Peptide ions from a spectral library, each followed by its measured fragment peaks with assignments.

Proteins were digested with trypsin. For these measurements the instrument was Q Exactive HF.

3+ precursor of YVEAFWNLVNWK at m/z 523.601
  103.339 11
  103.343 16
  108.044 15
  113.059 7
  116.663 13
  120.081 39 <imm F>
  122.463 8
  123.080 22
  130.065 100
  132.081 9
  132.738 15
  136.076 61 <imm Y>
  152.376 15
  159.091 85 <imm W>
  170.060 20
  176.717 10
  176.725 15
  187.086 14
  201.087 13 <internal-EA>
  207.402 9
  214.117 11 <internal-VN>
  219.061 8
  221.832 7
  225.345 8
  229.117 11 <internal-VE>
  235.144 72 <a2>
  246.820 7
  254.407 9
  263.139 24 <b2>
  265.247 7
  266.318 7
  269.710 9
  273.134 12
  284.102 12
  298.662 11
  300.152 12 <internal-VEA>
  301.835 23
  327.200 10 <internal-NLV>
  333.192 32 <y2>
  334.155 12 <internal-FW>
  348.154 10 <internal-EAF>
  392.181 12 <b3>
  423.233 11
  430.208 9 <y3-NH3>
  447.233 56 <y3>
  463.216 22 <b4>
  511.216 10
  529.275 12 <y4-NH3>
  546.304 39 <y4>
  609.505 11
  610.285 10 <b5>
  659.387 18 <y5>
  756.400 10 <y6-NH3>
  773.435 18 <y6>
  1194.649 10
Match probability: 99%

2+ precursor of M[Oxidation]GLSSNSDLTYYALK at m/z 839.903
  110.071 13
  120.081 67
  129.102 55 <y1-H2O>
  136.075 57 <imm Y>
  141.066 16 <b2-CH4SO>
  147.113 51 <y1>
  160.118 14
  169.097 13
  175.119 62
  177.069 16 <a2>
  201.123 22 <internal-LS>
  205.064 97 <b2>
  213.160 22
  214.086 23
  214.134 95
  226.118 26
  228.134 17
  254.149 29 <b3-CH4SO>
  260.197 21 <y2>
  290.154 18 <a3>
  318.148 100 <b3>
  387.167 16 <b4-H2O>
  408.194 14
  419.163 14
  494.295 23 <y4>
  614.310 16
  657.361 21 <y5>
  849.257 21
  1073.549 20 <y9>
  1188.586 17
  1274.620 49 <y11>
  1361.652 58 <y12>
Match probability: 99%